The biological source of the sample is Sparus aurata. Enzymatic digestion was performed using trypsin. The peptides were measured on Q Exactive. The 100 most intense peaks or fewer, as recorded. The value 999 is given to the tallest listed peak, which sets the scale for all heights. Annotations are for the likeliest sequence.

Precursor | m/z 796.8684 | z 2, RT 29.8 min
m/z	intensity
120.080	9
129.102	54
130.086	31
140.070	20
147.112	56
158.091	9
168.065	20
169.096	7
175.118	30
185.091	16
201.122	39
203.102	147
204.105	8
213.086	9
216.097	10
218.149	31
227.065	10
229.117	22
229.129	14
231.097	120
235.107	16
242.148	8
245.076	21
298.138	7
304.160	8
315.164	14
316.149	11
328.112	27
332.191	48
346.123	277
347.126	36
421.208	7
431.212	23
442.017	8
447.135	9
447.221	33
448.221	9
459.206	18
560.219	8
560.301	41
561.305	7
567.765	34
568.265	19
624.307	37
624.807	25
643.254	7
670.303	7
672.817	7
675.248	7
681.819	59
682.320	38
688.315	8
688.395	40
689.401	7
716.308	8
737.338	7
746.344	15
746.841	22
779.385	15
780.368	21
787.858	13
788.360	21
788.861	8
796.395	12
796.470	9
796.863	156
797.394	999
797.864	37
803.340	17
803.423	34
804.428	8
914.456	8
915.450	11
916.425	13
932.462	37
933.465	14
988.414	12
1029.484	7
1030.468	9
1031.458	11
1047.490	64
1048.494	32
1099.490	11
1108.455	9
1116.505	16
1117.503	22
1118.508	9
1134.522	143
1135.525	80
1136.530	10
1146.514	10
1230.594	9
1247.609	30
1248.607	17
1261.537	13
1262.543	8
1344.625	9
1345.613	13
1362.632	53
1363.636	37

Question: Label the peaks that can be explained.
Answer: y(1)-H2O (129.102), y(1)-NH3 (130.086), y(1) (147.112), y(2)-NH3 (201.122), a(2) (203.102), a(2) iso1 (204.105), b(2)-H2O (213.086), y(2) (218.149), internal ED-H2O (227.065), internal DL (229.117), b(2) (231.097), internal ED (245.076), internal DLS-H2O (298.138), y(3)-NH3 (315.164), internal DLS (316.149), b(3)-H2O (328.112), y(3) (332.191), b(3) (346.123), b(3) iso1 (347.126), a(4) (431.212), internal SDED (447.135), y(4) (447.221), y(4) iso1 (448.221), b(4) (459.206), y(5) (560.301), y(5) iso1 (561.305), y(10)(2+) (567.765), y(10)(2+) iso1 (568.265), y(11)(2+) (624.307), y(11)(2+) iso1 (624.807), b(6)-H2O (643.254), y(12)-H2O(2+) (672.817), y(12)(2+) (681.819), y(12)(2+) iso1 (682.320), y(6) (688.395), y(6) iso1 (689.401), y(13)-H2O(2+) (737.338), y(13)(2+) (746.344), y(13)(2+) iso1 (746.841), p-H2O(2+) (787.858), p-H2O(2+) iso1 (788.360), p-H2O(2+) iso2 (788.861), p(2+) (796.863), y(7) (803.423), y(7) iso1 (804.428), y(8)-H2O (914.456), y(8) (932.462), y(8) iso1 (933.465), y(9)-H2O (1029.484), y(9)-NH3 (1030.468), y(9) (1047.490), y(9) iso1 (1048.494), y(10)-H2O (1116.505), y(10)-NH3 (1117.503), y(10)-NH3 iso1 (1118.508), y(10) (1134.522), y(10) iso1 (1135.525), y(10) iso2 (1136.530), b(10) (1146.514), y(11) (1247.609), y(11) iso1 (1248.607), b(11) (1261.537), b(11) iso1 (1262.543), y(12)-H2O (1344.625), y(12)-NH3 (1345.613), y(12) (1362.632), y(12) iso1 (1363.636)

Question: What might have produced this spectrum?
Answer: TEDLSDEDKLDNAK
Estimated confidence: 99%

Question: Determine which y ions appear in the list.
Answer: y1, y2, y3, y4, y5, y6, y7, y8, y9, y10, y11, y12 and y13.

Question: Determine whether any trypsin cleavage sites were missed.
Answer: The peptide has 1, after K9.

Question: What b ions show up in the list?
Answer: b2, b3, b4, b10 and b11.

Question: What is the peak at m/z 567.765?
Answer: The ion y(10)(2+) gives the peak at m/z 567.765; it corresponds to the last 10 residues (SDEDKLDNAK), charge 2+.